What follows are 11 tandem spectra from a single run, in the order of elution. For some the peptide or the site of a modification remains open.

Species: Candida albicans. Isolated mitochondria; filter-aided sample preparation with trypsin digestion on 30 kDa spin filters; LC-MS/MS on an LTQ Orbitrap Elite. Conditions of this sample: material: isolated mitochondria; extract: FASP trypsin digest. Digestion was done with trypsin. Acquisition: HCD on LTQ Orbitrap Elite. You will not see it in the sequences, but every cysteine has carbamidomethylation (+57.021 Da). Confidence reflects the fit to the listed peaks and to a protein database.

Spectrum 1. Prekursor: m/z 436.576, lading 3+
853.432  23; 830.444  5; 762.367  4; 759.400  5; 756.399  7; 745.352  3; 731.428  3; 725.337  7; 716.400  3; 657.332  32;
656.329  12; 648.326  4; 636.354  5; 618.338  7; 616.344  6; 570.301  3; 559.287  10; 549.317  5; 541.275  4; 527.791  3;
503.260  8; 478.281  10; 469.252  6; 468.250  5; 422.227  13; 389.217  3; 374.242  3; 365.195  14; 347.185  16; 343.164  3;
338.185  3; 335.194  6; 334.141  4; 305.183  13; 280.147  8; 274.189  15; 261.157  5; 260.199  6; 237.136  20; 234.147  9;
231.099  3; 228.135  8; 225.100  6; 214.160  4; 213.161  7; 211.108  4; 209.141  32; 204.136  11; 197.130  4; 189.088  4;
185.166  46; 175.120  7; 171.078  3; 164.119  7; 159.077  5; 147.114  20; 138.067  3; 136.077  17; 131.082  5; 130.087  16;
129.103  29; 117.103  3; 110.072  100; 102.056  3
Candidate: HVQLASLHSTSK
P(correct): 0.99
Cleavages seen: 10 of 11
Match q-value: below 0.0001
Taxon: Candida albicans
Order not shown by the fragments: H1-V2
Marked peaks: 147.114 is y1 +K | 234.147 is y2 +S | 335.194 is y3 +T | 422.227 is y4 +S | 559.287 is y5 +H | 280.147 is y5²⁺ | 759.400 is y7 +SL | 830.444 is y8 +A | 237.136 is b2 +HV | 365.195 is b3 +Q | 478.281 is b4 +L | 549.317 is b5 +A | 636.354 is b6 +S | 129.103 is y1-H2O | 130.087 is y1-NH3 | 541.275 is y5-H2O | 347.185 is b3-H2O | 618.338 is b6-H2O | 731.428 is b7-H2O | 209.141 is a2 | 131.082 is internal-AS-CO | 159.077 is internal-AS | 171.078 is internal-ST-H2O | 189.088 is internal-ST | 225.100 is internal-HS | 228.135 is internal-VQ | 338.185 is internal-SLH | 110.072 is immonium H

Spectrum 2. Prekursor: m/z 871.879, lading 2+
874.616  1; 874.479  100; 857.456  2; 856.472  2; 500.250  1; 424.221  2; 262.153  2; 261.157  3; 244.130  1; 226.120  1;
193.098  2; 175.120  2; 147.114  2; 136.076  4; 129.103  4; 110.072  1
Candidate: no peptide assigned

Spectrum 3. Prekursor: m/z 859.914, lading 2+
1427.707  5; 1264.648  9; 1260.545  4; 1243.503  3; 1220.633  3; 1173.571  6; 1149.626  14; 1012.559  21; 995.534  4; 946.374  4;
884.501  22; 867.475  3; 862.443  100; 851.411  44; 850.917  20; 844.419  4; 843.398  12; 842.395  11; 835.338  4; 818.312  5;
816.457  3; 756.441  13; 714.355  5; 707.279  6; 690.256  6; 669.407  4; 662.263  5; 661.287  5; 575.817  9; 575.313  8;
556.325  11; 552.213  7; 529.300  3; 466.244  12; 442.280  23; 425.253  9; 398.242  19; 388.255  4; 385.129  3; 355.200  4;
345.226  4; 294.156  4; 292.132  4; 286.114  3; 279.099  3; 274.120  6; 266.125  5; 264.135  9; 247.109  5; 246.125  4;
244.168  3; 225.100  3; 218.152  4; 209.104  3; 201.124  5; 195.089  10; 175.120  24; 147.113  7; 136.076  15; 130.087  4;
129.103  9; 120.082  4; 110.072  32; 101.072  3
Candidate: QYYDHQQSLNPGIR
P(correct): 0.90
Cleavages seen: 11 of 13
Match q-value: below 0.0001
Taxon: Candida albicans
Order not shown by the fragments: Q1-Y2, G12-I13
Marked peaks: 175.120 is y1 +R | 345.226 is y3 +GI | 442.280 is y4 +P | 556.325 is y5 +N | 669.407 is y6 +L | 756.441 is y7 +S | 884.501 is y8 +Q | 1012.559 is y9 +Q | 1149.626 is y10 +H | 575.313 is y10²⁺ | 1264.648 is y11 +D | 1427.707 is y12 +Y | 714.355 is y12²⁺ | 292.132 is b2 +QY | 707.279 is b5 +YDH | 835.338 is b6 +Q | 425.253 is y4-NH3 | 867.475 is y8-NH3 | 995.534 is y9-NH3 | 274.120 is b2-H2O | 552.213 is b4-H2O | 690.256 is b5-NH3 | 818.312 is b6-NH3 | 946.374 is b7-NH3 | 1260.545 is b10-NH3 | 101.072 is a1 | 264.135 is a2 | 850.917 is precursor-H2O²⁺ | 851.411 is precursor-NH3²⁺ | 201.124 is internal-SL | 266.125 is internal-HQ | 279.099 is internal-YD | 110.072 is immonium H | 136.076 is immonium Y | 575.817 is y10²⁺ isotope

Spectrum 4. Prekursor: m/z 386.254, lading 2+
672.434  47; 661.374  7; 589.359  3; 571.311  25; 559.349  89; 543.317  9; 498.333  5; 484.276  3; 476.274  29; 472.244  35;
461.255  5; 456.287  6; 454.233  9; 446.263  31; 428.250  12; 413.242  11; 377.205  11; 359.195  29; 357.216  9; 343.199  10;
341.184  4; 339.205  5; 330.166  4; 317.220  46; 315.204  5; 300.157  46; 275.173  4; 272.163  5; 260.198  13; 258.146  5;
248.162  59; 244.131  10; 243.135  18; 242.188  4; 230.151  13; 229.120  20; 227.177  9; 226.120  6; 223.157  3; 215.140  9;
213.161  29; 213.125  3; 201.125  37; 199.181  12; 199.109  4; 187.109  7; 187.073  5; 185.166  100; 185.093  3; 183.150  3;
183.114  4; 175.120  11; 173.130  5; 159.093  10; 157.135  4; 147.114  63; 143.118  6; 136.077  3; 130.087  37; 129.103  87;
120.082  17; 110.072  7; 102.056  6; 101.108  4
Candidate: VLLEGLK
P(correct): 0.95
Cleavages seen: 6 of 6
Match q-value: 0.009
Taxon: Candida albicans
Order not shown by the fragments: none
Marked peaks: 147.114 is y1 +K | 260.198 is y2 +L | 317.220 is y3 +G | 446.263 is y4 +E | 559.349 is y5 +L | 672.434 is y6 +L | 213.161 is b2 +VL | 129.103 is y1-H2O | 130.087 is y1-NH3 | 242.188 is y2-H2O | 428.250 is y4-H2O | 185.166 is a2 | 187.073 is internal-EG | 199.181 is internal-LL-CO | 215.140 is internal-LE-CO | 227.177 is internal-LL | 243.135 is internal-LE | 300.157 is internal-LEG | 413.242 is internal-LLEG | 101.108 is immonium K | 102.056 is immonium E

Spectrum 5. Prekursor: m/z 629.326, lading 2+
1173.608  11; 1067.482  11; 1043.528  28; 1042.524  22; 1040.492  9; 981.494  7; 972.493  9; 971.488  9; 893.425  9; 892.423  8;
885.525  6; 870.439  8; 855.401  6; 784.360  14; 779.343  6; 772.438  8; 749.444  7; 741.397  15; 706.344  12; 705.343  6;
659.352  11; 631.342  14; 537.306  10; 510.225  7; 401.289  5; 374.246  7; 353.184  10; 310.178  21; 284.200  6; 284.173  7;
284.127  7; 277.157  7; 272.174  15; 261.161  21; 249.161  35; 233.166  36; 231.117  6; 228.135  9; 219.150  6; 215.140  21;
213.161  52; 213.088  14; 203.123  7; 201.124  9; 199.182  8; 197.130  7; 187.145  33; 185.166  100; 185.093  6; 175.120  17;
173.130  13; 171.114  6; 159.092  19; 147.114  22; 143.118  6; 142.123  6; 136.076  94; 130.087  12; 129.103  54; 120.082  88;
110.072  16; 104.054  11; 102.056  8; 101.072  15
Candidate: no confident match

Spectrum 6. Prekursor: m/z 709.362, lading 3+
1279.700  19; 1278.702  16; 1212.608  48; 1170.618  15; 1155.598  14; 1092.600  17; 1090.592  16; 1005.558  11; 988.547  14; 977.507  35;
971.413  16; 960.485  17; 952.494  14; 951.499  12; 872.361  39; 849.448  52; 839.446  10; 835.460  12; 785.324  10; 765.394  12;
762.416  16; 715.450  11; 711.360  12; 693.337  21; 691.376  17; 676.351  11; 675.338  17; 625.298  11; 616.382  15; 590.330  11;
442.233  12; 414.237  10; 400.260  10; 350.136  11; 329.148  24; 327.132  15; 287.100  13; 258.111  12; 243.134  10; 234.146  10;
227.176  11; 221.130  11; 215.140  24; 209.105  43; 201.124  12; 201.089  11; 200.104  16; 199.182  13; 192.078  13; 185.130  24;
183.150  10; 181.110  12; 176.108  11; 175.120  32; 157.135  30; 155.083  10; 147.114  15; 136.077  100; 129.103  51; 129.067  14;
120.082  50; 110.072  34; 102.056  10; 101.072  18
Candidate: LKPITPNDLYVSCTSFDR
P(correct): 0.90
Cleavages seen: 4 of 17
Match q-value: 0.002
Taxon: Candida albicans
Order not shown by the fragments: L1-V11, T14-D17
Marked peaks: 175.120 is y1 +R | 625.298 is y5 | 785.324 is y6 +C | 872.361 is y7 +S | 327.132 is internal-PND | 350.136 is internal-SFD | 120.082 is immonium F | 136.077 is immonium Y
Apparently also in the isolation window: AGAELQSATSAAVSR/2 at m/z 709.87, with 129.067 is b2 | 200.104 is b3 | 329.148 is b4 | 442.233 is b5 | 590.330 is y6 | 691.376 is y7 | 762.416 is y8 | 849.448 is y9 | 977.507 is y10 | 1090.592 is y11

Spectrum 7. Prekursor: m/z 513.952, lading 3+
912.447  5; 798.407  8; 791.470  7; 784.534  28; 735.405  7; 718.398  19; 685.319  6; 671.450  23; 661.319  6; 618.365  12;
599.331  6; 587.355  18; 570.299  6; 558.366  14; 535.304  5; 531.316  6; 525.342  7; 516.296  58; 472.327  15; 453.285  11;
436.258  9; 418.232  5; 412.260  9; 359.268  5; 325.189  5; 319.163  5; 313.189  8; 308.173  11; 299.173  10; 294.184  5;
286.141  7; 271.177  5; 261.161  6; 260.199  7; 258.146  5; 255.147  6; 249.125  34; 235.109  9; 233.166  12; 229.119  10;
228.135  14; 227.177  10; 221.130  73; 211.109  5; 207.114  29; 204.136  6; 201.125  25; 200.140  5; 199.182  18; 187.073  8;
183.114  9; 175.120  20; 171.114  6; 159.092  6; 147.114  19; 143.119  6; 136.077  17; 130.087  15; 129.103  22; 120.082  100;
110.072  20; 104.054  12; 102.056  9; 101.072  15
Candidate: GLHLNSTVMDALIR
P(correct): 0.99
Cleavages seen: 7 of 13
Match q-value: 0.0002
Taxon: Candida albicans
Order not shown by the fragments: G1-L2, L4-N5, S6-V8, A11-I13
Marked peaks: 175.120 is y1 +R | 472.327 is y4 +ALI | 587.355 is y5 +D | 294.184 is y5²⁺ | 718.398 is y6 +M | 171.114 is b2 +GL | 308.173 is b3 +H | 535.304 is b5 +LN | 271.177 is y2-NH3 | 143.119 is a2 | 104.054 is immonium M | 110.072 is immonium H

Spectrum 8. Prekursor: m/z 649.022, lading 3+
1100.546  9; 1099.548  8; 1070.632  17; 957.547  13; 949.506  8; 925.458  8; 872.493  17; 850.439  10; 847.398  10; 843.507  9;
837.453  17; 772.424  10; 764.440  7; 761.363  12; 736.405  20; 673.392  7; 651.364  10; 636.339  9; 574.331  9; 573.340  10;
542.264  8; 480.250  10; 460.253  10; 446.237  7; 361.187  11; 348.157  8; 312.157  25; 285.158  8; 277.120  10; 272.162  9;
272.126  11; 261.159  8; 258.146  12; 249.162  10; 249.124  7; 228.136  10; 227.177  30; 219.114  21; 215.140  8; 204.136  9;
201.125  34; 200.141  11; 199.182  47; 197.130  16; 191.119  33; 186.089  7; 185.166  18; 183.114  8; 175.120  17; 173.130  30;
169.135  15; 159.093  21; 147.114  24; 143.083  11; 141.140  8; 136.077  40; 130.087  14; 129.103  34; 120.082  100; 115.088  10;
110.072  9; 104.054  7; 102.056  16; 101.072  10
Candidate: LKFDNNDLIANINDVVK
P(correct): 0.80
Marked peaks: 147.114 is y1 +K | 173.130 is y3²⁺ +VV | 574.331 is y5 +ND | 872.493 is y8 +ANI | 847.398 is b7 | 850.439 is b15²⁺ | 129.103 is y1-H2O | 130.087 is y1-NH3 | 120.082 is immonium F

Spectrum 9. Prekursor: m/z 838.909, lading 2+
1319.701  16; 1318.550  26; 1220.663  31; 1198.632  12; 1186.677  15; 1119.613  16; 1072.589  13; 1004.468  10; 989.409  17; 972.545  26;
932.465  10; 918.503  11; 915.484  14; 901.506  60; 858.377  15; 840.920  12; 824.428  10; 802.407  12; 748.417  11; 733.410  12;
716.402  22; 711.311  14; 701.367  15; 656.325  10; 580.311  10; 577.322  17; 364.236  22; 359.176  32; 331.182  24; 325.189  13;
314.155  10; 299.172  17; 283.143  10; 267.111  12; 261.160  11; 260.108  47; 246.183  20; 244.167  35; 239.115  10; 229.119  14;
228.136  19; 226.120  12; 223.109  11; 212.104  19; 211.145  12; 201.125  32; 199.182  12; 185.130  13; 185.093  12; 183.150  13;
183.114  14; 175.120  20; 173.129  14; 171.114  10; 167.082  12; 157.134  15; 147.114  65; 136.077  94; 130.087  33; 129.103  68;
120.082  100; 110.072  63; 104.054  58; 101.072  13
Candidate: RFEYDFMVDDLVK
P(correct): 0.70
Marked peaks: 147.114 is y1 +K | 246.183 is y2 +V | 711.311 is b5 | 858.377 is b6 +F | 989.409 is b7 +M | 1318.550 is b10 +VDD | 129.103 is y1-H2O | 130.087 is y1-NH3 | 802.407 is y7-NH3 | 104.054 is immonium M | 120.082 is immonium F | 136.077 is immonium Y
Apparently also in the isolation window: AGMVVTFAPAGVTTEVK/2 at m/z 839.45, with 260.108 is b3 | 359.176 is b4 | 577.322 is y5 | 733.410 is y7 | 901.506 is y9 | 972.545 is y10 | 1119.613 is y11 | 1220.663 is y12

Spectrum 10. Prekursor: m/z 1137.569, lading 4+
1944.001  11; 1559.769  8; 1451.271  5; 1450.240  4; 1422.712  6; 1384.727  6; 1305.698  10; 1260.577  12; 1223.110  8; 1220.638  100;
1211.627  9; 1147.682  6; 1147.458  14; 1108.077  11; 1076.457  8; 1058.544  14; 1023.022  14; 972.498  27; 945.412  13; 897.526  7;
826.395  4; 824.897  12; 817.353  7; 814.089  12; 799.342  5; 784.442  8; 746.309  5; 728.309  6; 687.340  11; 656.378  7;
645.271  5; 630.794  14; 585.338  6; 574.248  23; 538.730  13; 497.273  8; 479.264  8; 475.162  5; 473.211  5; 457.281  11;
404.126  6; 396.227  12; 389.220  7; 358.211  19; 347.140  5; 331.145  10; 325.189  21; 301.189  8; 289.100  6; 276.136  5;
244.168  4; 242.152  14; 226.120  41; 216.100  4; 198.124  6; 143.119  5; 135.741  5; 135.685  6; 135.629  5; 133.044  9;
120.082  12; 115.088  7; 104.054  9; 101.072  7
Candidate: unknown

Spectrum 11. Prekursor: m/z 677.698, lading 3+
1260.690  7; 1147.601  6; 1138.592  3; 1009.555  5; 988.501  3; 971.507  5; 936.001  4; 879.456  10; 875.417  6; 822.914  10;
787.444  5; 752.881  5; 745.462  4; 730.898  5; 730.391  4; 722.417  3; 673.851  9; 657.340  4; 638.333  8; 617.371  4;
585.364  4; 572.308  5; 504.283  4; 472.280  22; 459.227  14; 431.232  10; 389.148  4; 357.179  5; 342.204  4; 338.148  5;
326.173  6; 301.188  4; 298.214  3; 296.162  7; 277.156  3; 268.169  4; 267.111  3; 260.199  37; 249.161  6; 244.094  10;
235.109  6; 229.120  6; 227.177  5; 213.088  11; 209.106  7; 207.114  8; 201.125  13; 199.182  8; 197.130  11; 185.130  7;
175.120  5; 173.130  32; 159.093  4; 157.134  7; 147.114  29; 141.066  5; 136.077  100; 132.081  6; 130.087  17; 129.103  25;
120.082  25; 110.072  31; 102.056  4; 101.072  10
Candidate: (-17.03)-QLAYLIAHEWTHLPDIK
P(correct): 0.99
Cleavages seen: 11 of 16
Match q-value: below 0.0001
Taxon: Candida albicans
Order not shown by the fragments: Q1-A3, W10-H12, P14-D15
Marked peaks: 147.114 is y1 +K | 260.199 is y2 +I | 472.280 is y4 +PD | 585.364 is y5 +L | 1009.555 is y8 +WTH | 1138.592 is y9 +E | 638.333 is y10²⁺ +H | 673.851 is y11²⁺ +A | 730.391 is y12²⁺ +I | 296.162 is b3 +(-17.03)-QLA | 459.227 is b4 +Y | 572.308 is b5 +L | 129.103 is y1-H2O | 130.087 is y1-NH3 | 207.114 is b2-H2O | 197.130 is a2 | 268.169 is a3 | 431.232 is a4 | 157.134 is internal-LA-CO | 185.130 is internal-LA | 199.182 is internal-LI-CO | 201.125 is internal-DI-CO | 209.106 is internal-AH | 213.088 is internal-PD | 227.177 is internal-LI | 229.120 is internal-DI | 235.109 is internal-AY | 249.161 is internal-YL-CO | 267.111 is internal-HE | 277.156 is internal-YL | 298.214 is internal-LIA | 326.173 is internal-LPD | 338.148 is internal-AHE | 101.072 is immonium Q | 102.056 is immonium E | 110.072 is immonium H | 136.077 is immonium Y | 159.093 is immonium W | 730.898 is y12²⁺ isotope